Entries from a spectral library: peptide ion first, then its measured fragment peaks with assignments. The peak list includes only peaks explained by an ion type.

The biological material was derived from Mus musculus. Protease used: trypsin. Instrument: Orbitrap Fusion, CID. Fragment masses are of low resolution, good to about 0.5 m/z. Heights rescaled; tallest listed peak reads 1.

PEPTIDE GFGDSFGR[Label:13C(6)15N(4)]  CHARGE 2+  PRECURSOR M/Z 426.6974
177.19:0.16 (a2+), 205.15:0.14 (b2+)
389.28:0.15 (y3+), 417.85:1.00 (precursor-H2O++)
464.31:0.23 (b5+), 476.40:0.11 (y4+)
591.29:0.08 (y5+), 648.30:0.90 (y6+)
649.28:0.15 (y6+ isotope), 650.36:0.53 (b7-H2O+)
651.32:0.08 (b7-H2O+ isotope)
Assignment confidence: 0.98

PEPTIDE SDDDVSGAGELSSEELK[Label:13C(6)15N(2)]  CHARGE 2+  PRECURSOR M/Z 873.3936
613.48:0.60 (y5+), 747.41:0.66 (b8+)
864.58:1.00 (precursor-H2O++), 942.46:0.41 (y8+)
1046.58:0.62 (b11+), 1196.77:0.34 (y12-H2O+)
1214.67:0.57 (y12+), 1220.72:0.48 (b13+)
Assignment confidence: 0.99

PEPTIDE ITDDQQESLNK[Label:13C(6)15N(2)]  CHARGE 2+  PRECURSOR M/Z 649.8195
445.25:0.13 (b4+), 469.34:0.38 (y4+)
593.37:0.54 (y10++), 854.48:0.20 (y7+)
969.48:0.17 (y8+), 1084.63:1.00 (y9+)
1085.57:0.27 (y9+ isotope)
Assignment confidence: 0.99

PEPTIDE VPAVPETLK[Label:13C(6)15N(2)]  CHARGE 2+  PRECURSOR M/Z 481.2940
367.27:0.14 (b4+), 431.88:1.00 (y8++)
446.19:0.09 (b5-H2O+), 464.19:0.36 (b5+)
595.38:0.40 (y5+), 596.38:0.05 (y5+ isotope)
765.56:0.41 (y7+), 766.51:0.06 (y7+ isotope)
862.56:0.05 (y8+)
Assignment confidence: 0.99